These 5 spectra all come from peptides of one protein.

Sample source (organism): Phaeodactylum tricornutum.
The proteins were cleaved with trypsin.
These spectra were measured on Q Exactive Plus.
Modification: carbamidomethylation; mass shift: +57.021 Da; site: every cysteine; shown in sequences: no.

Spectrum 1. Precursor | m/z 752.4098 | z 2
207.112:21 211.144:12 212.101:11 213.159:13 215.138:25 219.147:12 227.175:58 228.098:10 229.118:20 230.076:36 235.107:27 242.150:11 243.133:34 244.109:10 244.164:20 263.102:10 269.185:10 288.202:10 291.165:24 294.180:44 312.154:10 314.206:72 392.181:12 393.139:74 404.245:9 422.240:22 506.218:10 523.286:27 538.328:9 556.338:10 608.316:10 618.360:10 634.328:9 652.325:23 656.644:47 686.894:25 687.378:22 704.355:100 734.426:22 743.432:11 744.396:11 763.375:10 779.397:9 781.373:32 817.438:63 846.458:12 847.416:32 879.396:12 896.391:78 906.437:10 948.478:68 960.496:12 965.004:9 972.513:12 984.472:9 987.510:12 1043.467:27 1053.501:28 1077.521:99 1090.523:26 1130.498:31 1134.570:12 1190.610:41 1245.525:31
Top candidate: SLLLEMLGQDLSGK, confident, 99%
Matched peaks: 291.165 (y3); 314.206 (b3); 404.245 (y4); 556.338 (b5); 687.378 (b6); 704.355 (y7); 817.438 (y8); 948.478 (y9); 1077.521 (y10); 1190.610 (y11)
Likely interfering peptide: NDYIDFGWDSFDEETQFK [z=3] - 230.076 (b2); 294.180 (y2); 393.139 (b3); 422.240 (y3); 523.286 (y4); 652.325 (y5); 781.373 (y6); 896.391 (y7); 1043.467 (y8); 1130.498 (y9); 1245.525 (y10)

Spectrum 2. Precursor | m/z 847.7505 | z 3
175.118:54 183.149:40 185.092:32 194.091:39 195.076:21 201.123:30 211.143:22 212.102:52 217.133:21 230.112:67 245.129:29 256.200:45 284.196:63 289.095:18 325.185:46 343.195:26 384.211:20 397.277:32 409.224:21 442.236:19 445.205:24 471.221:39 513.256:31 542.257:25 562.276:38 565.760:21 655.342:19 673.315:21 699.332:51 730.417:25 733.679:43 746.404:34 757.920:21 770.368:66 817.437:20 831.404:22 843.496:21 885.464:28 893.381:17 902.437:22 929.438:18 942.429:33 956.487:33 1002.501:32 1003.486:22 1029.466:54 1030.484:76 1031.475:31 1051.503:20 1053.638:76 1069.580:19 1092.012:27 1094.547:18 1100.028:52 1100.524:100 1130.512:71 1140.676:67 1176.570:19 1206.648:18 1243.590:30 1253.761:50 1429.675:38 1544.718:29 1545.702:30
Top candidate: QTLPPFEALDWLTSGWHNLCR, confident, 99%
Matched peaks: 175.118 (y1); 212.102 (b2-H2O); 230.112 (b2); 325.185 (b3-H2O); 343.195 (b3); 445.205 (internal-PFEA); 471.221 (internal-PPFE); 542.257 (internal-PPFEA); 562.276 (y4); 565.760 (y9 2+); 655.342 (internal-PPFEAL); 673.315 (internal-PFEALD); 699.332 (y5); 733.679 (y18 3+); 929.438 (y15 2+); 942.429 (y7); 1029.466 (y8); 1051.503 (y17 2+); 1094.547 (b10-H2O); 1100.028 (y18 2+); 1100.524 (y18 2+ isotope); 1130.512 (y9); 1243.590 (y10); 1429.675 (y11); 1544.718 (y12)

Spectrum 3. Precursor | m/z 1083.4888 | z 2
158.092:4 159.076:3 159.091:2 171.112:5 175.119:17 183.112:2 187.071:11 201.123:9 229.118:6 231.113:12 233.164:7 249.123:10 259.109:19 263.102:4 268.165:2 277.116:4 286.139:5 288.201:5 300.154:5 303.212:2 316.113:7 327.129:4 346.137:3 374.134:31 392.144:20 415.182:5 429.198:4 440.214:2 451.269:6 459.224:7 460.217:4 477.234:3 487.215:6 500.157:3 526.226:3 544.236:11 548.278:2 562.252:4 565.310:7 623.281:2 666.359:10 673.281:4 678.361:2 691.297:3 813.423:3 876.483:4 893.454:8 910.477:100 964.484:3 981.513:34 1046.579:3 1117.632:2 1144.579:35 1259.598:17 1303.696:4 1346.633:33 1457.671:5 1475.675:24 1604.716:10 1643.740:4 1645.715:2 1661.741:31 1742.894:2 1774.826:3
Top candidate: EFDLGEESDYAPFTNYLR, confident, 99%
Matched peaks: 158.092 (y1-NH3); 159.076 (internal-GE-CO); 171.112 (internal-LG); 175.119 (y1); 187.071 (internal-GE); 201.123 (internal-DL-CO); 229.118 (internal-DL); 249.123 (a2); 259.109 (b2-H2O); 263.102 (internal-FD); 277.116 (b2); 286.139 (internal-DLG); 288.201 (y2); 300.154 (internal-LGE); 316.113 (internal-GEE); 374.134 (b3-H2O); 392.144 (b3); 415.182 (internal-DLGE); 429.198 (internal-LGEE); 451.269 (y3); 460.217 (internal-PFTN); 487.215 (b4-H2O); 526.226 (internal-FTNY); 544.236 (b5-H2O); 548.278 (y4-NH3); 562.252 (b5); 565.310 (y4); 623.281 (internal-PFTNY); 666.359 (y5); 673.281 (b6-H2O); 691.297 (b6); 813.423 (y6); 893.454 (y7-NH3); 910.477 (y7); 964.484 (y8-NH3); 981.513 (y8); 1144.579 (y9); 1259.598 (y10); 1346.633 (y11); 1457.671 (y12-H2O); 1475.675 (y12); 1604.716 (y13); 1643.740 (y14-H2O); 1661.741 (y14); 1774.826 (y15)

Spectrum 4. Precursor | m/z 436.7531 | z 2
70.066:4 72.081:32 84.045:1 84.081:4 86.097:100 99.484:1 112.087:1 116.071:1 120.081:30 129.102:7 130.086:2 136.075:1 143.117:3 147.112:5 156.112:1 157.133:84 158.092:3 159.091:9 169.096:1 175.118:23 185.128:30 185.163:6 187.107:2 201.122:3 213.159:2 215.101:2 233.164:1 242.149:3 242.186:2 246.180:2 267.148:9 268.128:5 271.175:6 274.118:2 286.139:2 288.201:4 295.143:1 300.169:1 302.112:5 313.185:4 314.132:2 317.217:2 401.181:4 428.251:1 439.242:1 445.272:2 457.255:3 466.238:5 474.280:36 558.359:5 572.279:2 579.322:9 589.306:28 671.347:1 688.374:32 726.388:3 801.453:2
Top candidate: ALVDWIR, confident, 99%
Matched peaks: 72.081 (imm. V); 86.097 (imm. L/I); 112.087 (imm. R-NH3); 157.133 (a2); 158.092 (y1-NH3); 159.091 (imm. W); 175.118 (y1); 185.128 (b2); 185.163 (internal-LV-CO); 187.107 (internal-VD-CO); 213.159 (internal-LV); 215.101 (internal-VD); 271.175 (y2-NH3); 274.118 (internal-DW-CO); 288.201 (y2); 300.169 (internal-WI); 302.112 (internal-DW); 401.181 (internal-VDW); 457.255 (y3-NH3); 474.280 (y3); 572.279 (y4-NH3); 589.306 (y4); 671.347 (y5-NH3); 688.374 (y5); 801.453 (y6)

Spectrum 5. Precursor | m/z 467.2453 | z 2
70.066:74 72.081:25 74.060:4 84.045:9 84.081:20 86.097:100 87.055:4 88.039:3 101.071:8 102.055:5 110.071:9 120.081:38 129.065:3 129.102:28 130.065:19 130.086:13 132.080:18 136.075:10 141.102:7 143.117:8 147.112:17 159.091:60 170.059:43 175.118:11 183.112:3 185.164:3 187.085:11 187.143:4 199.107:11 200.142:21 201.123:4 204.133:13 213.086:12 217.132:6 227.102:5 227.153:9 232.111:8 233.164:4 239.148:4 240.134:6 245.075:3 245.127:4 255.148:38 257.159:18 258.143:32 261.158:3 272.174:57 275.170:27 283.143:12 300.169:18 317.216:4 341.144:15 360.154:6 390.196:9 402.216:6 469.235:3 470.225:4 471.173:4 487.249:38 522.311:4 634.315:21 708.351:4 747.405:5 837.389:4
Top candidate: WLFPDQK, confident, 99%
Matched peaks: 70.066 (imm. P); 84.045 (imm. Q-NH3); 84.081 (imm. K-NH3); 86.097 (imm. L/I); 88.039 (imm. D); 101.071 (imm. Q); 120.081 (imm. F); 129.102 (y1-H2O); 130.086 (y1-NH3); 147.112 (y1); 159.091 (imm. W); 213.086 (internal-PD); 217.132 (internal-FP-CO); 233.164 (internal-LF-CO); 245.127 (internal-FP); 257.159 (y2-H2O); 258.143 (y2-NH3); 261.158 (internal-LF); 272.174 (a2); 275.170 (y2); 300.169 (b2); 341.144 (internal-PDQ); 360.154 (internal-FPD); 390.196 (y3); 469.235 (y4-H2O); 470.225 (y4-NH3); 487.249 (y4); 634.315 (y5); 747.405 (y6)

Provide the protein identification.
SET domain-containing protein (PTTT1_LOCUS2480, A0A8J9RY90).

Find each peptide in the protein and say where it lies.
ALVDWIR (36-42), EFDLGEESDYAPFTNYLR (161-178), SLLLEMLGQDLSGK (195-208), QTLPPFEALDWLTSGWHNLCR (209-229), WLFPDQK (330-336).

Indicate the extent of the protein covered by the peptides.
Residues covered: 67; residues in the protein: 1270; coverage: 5%.